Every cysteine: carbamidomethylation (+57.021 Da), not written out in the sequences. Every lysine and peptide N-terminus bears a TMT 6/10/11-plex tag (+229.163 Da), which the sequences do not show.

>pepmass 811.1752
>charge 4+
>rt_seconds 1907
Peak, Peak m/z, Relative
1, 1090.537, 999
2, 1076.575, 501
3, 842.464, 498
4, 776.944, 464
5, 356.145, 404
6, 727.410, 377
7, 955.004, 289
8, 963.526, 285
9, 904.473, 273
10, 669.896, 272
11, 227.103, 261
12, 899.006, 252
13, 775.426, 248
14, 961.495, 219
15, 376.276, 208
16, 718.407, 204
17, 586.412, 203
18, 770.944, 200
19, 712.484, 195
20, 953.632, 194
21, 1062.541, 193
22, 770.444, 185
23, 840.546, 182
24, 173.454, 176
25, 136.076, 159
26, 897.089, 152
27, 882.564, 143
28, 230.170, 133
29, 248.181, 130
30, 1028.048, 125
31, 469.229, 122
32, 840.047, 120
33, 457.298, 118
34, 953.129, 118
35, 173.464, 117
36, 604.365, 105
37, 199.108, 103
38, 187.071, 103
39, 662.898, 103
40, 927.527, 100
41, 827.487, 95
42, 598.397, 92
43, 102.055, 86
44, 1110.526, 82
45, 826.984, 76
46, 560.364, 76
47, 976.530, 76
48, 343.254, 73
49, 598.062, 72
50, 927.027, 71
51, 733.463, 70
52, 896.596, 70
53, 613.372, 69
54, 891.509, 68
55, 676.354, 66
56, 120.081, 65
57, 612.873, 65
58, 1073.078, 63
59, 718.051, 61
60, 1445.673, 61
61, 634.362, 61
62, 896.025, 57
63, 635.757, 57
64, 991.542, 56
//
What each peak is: 102.055 [imm(E)], 120.081 [imm(F)], 187.071 [int GE], 199.108 [int EP-CO], 227.103 [int EP], 230.170 [intact tag], 343.254 [b1], 356.145 [int EPE], 376.276 [y1], 457.298 [b2], 469.229 [int PEEL], 586.412 [y3], 604.365 [b3], 612.873 [y8²⁺], 613.372 [y8²⁺ 13C], 669.896 [y9²⁺], 718.051 [y16³⁺], 718.407 [b4], 727.410 [y10²⁺], 775.426 [b5], 776.944 [y11²⁺], 842.464 [y12²⁺], 882.564 [y6], 899.006 [y13²⁺], 904.473 [b6], 961.495 [b7], 963.526 [y14²⁺], 1028.048 [y15²⁺], 1062.541 [a8], 1076.575 [y16²⁺], 1090.537 [b8], 1445.673 [b11]
Match: LNFNGEGEPEELMVDNWRPAQPLK
Certainty: very strong, 99%
Modified residues: only the fixed ones
Chemical formula: C139[13C]8H227N35[15N]2O43S
Monoisotopic mass: 3240.6643 Da
Precursor error: +2.3 ppm
Intensity explained: 67%
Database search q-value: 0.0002
Precursor neutral mass: 3240.672 Da

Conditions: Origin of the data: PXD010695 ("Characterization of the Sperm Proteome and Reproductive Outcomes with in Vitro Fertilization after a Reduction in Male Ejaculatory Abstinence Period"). The sample is from Homo sapiens. Sample conditions: material: sperm from semen; clinical group: normal. Proteins were proteolysed with trypsin. Acquisition details: instrument Orbitrap Fusion, fragmentation HCD.